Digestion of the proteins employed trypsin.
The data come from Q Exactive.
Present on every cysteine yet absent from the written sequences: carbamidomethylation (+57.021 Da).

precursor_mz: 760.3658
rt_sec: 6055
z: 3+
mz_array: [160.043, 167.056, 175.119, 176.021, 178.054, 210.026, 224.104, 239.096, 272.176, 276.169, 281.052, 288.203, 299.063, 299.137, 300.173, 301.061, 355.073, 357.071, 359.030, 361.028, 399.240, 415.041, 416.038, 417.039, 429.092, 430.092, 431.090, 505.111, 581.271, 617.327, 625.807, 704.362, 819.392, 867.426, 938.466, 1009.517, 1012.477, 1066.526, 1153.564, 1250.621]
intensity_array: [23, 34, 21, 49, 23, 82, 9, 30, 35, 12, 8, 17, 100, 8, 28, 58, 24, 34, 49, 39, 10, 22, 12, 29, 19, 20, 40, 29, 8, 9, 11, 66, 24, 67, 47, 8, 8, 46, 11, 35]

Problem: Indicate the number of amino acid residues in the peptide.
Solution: Number of residues: 21.

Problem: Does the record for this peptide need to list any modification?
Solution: Negative.

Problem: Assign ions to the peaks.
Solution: y1 at 175.119 | a2 at 272.176 | y2 at 288.203 | NSP internal at 299.137 | b2 at 300.173 | b3 at 399.240 | y5 at 617.327 | y12++ at 625.807 | y6 at 704.362 | y7 at 867.426 | y8 at 938.466 | y9 at 1009.517 | b9-NH3 at 1012.477 | y10 at 1066.526 | y11 at 1153.564 | y12 at 1250.621

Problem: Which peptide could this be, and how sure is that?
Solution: WLVMNSPSNPSGAAYSEAELR - 0.99